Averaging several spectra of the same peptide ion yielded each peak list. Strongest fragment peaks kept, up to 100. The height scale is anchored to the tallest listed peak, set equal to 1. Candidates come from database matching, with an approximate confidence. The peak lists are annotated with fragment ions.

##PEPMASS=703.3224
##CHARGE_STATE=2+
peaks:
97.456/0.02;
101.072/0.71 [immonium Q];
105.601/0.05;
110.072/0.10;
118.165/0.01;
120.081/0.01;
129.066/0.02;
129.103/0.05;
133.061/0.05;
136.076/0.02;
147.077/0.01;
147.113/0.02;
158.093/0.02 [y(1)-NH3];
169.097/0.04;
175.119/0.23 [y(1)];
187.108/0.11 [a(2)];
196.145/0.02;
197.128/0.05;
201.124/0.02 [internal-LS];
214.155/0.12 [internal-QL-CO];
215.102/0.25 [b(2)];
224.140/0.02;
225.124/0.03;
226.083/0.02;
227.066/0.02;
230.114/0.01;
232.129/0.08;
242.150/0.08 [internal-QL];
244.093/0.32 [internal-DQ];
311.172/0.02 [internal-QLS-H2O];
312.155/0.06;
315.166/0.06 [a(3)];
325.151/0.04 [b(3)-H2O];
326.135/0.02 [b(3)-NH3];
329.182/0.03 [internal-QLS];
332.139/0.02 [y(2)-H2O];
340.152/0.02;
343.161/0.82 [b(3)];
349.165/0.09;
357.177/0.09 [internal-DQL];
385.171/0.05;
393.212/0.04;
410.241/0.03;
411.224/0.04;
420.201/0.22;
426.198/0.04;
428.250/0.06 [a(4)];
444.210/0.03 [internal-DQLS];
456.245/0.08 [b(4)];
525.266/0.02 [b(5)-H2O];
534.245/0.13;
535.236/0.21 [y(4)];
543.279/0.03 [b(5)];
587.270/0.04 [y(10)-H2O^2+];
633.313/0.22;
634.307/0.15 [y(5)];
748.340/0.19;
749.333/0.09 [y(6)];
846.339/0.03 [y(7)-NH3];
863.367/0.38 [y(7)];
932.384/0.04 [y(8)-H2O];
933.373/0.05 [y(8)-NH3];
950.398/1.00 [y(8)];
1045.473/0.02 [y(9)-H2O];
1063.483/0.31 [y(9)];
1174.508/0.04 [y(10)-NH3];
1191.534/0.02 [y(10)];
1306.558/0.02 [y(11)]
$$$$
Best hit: VDQLSNDVNAM(co2)R (high, 99%)
Share of listed intensity explained: 76%
Protein: Major outer membrane lipoprotein Lpp (lpp, P69776)
Species: Escherichia coli

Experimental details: The material is from Escherichia coli. Fragmentation used: HCD.